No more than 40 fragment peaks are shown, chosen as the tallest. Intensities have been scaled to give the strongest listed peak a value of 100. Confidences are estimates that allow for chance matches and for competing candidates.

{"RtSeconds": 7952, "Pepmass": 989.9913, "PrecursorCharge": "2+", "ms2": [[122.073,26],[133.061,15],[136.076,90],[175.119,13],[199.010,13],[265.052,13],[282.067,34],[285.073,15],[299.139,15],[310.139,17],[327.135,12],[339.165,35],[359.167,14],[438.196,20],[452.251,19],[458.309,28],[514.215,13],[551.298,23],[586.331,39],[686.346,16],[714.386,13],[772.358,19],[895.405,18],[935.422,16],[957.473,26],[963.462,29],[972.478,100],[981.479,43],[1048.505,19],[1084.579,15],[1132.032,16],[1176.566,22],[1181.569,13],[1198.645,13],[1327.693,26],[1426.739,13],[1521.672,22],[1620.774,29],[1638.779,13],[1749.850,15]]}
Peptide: RSDFFNQPWVEDAVIR (good, 90%)
Mods: none; Formula: C90H131N25O26; Theoretical neutral mass: 1977.9697 Da; Share of listed intensity explained: 16%; Backbone bonds with an ion: 4 of 15; Residues whose order the peaks leave open: R1-D3, F4-Q7, P8-D12, A13-I15
Interpreted peaks: 175.119 -> y1 | 458.309 -> y4 | 1084.579 -> y9 | 359.167 -> b3 | 895.405 -> b7 | 1521.672 -> b12 | 981.479 -> parent-NH3^2+

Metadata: The sample was prepared from Arabidopsis thaliana. The study uses GFP-trap immunoprecipitation followed by mass spectrometry to define the subunit composition of Arabidopsis SWI/SNF complexes built around the BRM ATPase. Baits include BRM-GFP, BRD1-GFP, BDH2-GFP and SWP73B-YFP, and BRM-GFP pull-downs are repeated in brd double and triple mutant backgrounds, with and without proteasome inhibition by MG132. Sample conditions: strain: Col-0; extract: GFP-Trap immunoprecipitate, on-bead tryptic digest. Digestion enzyme: trypsin. Recorded on Orbitrap Exploris 480.